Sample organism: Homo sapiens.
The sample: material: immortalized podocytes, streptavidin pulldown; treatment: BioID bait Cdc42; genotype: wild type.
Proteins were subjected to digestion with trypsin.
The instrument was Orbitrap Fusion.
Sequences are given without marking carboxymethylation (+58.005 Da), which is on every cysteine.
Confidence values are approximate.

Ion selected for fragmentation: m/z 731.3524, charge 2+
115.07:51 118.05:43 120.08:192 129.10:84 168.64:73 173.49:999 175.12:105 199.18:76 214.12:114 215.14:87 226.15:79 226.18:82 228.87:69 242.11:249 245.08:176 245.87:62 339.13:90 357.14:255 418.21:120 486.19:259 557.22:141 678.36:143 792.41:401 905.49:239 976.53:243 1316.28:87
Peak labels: 175.12 [y1 +R] | 418.21 [y3 +NE] | 678.36 [y5 +FI] | 792.41 [y6 +N] | 905.49 [y7 +I] | 976.53 [y8 +A] | 242.11 [b2 +(fo)-NV] | 357.14 [b3 +D] | 486.19 [b4 +E] | 557.22 [b5 +A] | 339.13 [b3-18] | 214.12 [a2] | 245.08 [DE internal] | 120.08 [immonium F]
Potential peptides:
1. (fo)-NVDEAINFINER (highly likely, 90%)
Theoretical neutral mass: 1460.6896 Da | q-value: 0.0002 | From protein: Aldehyde dehydrogenase family 3 member A2 (ALDH3A2, P51648)